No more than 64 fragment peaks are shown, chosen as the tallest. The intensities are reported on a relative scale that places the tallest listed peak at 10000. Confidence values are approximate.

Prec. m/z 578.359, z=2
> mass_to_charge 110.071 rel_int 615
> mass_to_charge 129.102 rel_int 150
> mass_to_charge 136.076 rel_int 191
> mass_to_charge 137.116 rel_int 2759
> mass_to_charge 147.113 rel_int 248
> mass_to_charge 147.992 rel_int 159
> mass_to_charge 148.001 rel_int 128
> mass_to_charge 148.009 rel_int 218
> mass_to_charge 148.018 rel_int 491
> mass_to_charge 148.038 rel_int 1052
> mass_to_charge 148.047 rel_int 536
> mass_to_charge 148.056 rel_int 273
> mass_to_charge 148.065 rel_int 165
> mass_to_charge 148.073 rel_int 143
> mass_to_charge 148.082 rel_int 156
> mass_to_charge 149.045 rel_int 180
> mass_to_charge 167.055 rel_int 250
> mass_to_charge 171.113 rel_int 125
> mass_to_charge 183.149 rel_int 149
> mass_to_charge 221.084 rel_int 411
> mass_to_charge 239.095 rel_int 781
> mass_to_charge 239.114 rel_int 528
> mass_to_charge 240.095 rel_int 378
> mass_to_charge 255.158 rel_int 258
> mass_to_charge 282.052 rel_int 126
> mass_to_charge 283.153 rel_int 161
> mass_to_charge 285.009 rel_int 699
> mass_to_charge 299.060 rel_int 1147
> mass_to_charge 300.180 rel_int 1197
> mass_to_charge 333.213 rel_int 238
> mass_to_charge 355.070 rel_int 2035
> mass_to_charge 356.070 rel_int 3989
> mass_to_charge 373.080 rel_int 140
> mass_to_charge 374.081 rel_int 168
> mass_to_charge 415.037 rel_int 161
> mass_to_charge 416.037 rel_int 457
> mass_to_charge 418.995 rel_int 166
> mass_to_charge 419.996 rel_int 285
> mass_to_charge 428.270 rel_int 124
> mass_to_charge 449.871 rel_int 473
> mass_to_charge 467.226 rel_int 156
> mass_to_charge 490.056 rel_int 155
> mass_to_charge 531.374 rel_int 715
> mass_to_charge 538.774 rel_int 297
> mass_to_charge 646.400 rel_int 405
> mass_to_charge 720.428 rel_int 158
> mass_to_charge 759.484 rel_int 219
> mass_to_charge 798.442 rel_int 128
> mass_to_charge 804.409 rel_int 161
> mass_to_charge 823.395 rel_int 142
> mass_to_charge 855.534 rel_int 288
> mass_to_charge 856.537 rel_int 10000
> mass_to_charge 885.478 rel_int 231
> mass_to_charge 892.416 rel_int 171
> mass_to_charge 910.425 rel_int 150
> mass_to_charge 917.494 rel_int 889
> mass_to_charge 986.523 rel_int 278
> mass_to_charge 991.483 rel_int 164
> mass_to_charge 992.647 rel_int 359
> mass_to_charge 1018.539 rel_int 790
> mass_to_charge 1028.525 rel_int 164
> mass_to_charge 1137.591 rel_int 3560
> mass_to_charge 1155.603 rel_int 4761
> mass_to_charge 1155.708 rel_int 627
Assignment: YK(+8)PLDLR(+10)PK(+8)
Match confidence: firm, 99%
PTMs: a heavy SILAC label on K2, a heavy SILAC label on R7 and a heavy SILAC label on K9
Elemental formula: C35[13C]18H88N6[15N]8O13
Monoisotopic mass: 1154.7022 Da
Matched intensity: 35%
Bonds covered: 5 of 8
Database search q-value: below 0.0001
Taxon: Homo sapiens
Measured neutral mass: 1154.703 Da
Order not shown by the fragments: L6-K9
Fragment ions: 531.374 = y(4) | 646.400 = y(5) | 759.484 = y(6) | 856.537 = y(7) | 992.647 = y(8) | 300.180 = b(2) | 137.116 = y(1)-H2O | 283.153 = b(2)-NH3 | 1155.708 = precursor | 136.076 = immonium Y

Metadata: This sample is of Homo sapiens origin. The protease here was trypsin. The instrument used was Orbitrap Fusion Lumos. Note that fragments of known charge are reported as if singly charged.